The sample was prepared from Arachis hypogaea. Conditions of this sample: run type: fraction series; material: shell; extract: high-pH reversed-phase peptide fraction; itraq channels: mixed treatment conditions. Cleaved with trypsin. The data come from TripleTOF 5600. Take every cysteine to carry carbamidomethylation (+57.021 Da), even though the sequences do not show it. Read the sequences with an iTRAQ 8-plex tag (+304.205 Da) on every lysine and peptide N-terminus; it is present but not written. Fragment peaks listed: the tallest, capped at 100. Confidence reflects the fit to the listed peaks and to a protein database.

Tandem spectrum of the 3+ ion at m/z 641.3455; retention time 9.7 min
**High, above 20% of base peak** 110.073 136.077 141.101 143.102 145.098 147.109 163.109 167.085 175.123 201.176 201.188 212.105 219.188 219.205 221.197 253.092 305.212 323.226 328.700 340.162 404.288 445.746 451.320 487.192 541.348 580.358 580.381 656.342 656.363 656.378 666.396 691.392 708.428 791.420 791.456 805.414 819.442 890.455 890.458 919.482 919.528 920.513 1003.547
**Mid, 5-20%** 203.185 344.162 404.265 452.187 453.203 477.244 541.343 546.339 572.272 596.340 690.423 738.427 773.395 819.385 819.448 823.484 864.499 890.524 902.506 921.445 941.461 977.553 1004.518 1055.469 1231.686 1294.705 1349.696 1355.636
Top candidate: VHDYAIPNQEK [very high, 99%]
Molecular formula: C72[13C]14H136N22[15N]2O25
Theoretical neutral mass: 1921.0519 Da
Error: -19.3 ppm
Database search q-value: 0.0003
Precursor neutral mass: 1921.015 Da
Stretches of unproven order: P7-N8
Interpreted peaks: imm. H (110.073); imm. Y (136.077); internal PNQ (340.162); b1 (404.288); b5++ (445.746); y1 (451.320); b2 (541.343); y2 (580.358); b3 (656.363); y3-H2O (690.423); y3-NH3 (691.392); y3 (708.428); b4 (819.442); b5 (890.458); y5-NH3 (902.506); y5 (919.528); b6 (1003.547)